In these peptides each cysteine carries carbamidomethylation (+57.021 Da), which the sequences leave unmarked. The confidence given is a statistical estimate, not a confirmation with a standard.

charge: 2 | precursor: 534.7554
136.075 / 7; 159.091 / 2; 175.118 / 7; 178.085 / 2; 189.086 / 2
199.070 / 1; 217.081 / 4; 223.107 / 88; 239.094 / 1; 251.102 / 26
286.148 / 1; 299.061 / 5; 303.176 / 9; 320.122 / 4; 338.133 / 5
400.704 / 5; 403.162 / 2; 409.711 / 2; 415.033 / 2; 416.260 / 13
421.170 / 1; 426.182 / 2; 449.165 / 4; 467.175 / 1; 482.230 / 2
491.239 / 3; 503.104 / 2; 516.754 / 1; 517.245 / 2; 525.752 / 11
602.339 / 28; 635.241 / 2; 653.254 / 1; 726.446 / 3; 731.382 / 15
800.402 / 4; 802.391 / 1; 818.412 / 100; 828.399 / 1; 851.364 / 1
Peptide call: SYSEWLQR (high, 99%)
Chemical formula: C48H69N13O15 | Theoretical neutral mass: 1067.5036 Da | Precursor error: -6.9 ppm | Cleavages seen: 7 of 7 | Source protein: 4'-phosphopantetheine phosphatase (PANK4, Q9NVE7) | Organism: Homo sapiens | Precursor neutral mass: 1067.496 Da | Order taken from the database: none
Peaks accounted for:
m/z 136.075: imm(Y)
m/z 159.091: imm(W)
m/z 175.118: y1
m/z 189.086: int(SE-CO)
m/z 199.070: int(SE-H2O)
m/z 217.081: int(SE)
m/z 223.107: a2
m/z 251.102: b2
m/z 286.148: y2-NH3
m/z 303.176: y2
m/z 320.122: b3-H2O
m/z 338.133: b3
m/z 400.704: y6-H2O 2+
m/z 403.162: int(SEW)
m/z 409.711: y6 2+
m/z 416.260: y3
m/z 449.165: b4-H2O
m/z 467.175: b4
m/z 491.239: y7 2+
m/z 525.752: parent-H2O 2+
m/z 602.339: y4
m/z 635.241: b5-H2O
m/z 653.254: b5
m/z 731.382: y5
m/z 800.402: y6-H2O
m/z 818.412: y6

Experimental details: Taxonomy: Homo sapiens. MS2 fragmentation method: HCD.